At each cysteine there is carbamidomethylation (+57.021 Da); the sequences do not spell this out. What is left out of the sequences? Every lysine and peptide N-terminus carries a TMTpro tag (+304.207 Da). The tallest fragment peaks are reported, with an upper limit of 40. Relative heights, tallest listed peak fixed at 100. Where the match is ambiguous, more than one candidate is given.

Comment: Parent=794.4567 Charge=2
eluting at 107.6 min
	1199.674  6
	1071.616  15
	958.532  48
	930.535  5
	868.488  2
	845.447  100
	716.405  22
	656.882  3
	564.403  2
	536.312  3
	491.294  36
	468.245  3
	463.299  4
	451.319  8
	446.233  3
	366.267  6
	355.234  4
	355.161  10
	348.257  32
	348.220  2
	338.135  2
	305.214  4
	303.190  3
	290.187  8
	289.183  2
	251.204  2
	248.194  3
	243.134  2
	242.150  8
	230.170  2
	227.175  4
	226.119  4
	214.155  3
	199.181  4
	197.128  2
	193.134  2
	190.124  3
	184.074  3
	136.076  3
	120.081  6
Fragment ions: b1 +W (491.29); b3 +PQ (716.41); b4 +E (845.45); b5 +L (958.53); b6 +L (1071.62); b7 +Q (1199.67); a1 (463.30); a5 (930.54); internal LL-CO (199.18); internal LQ-CO (214.16); internal PQ (226.12); internal LL (227.18); internal LQ (242.15); internal EL (243.13); internal PQE (355.16); internal LLQ (355.23); internal PQEL (468.25); tag ion (305.21)
Proposed peptides:
#1 WPQELLQLLGS (99%)
Theoretical neutral mass: 1586.8993 Da | Precursor mass error: -0.3 ppm | Backbone bonds with an ion: 6 of 10 | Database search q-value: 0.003 | Protein: Neurochondrin (Ncdn, O35095) | Species: Rattus norvegicus | Stretches of unproven order: P2-Q3, L8-S11

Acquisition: organism=Rattus norvegicus. Sample conditions: material: hippocampus; time: aged (70 weeks old at start); tmt mix: ethanol gavage and water gavage rats; fraction: 18. Proteolytic enzyme: trypsin. Which instrument? Q Exactive HF.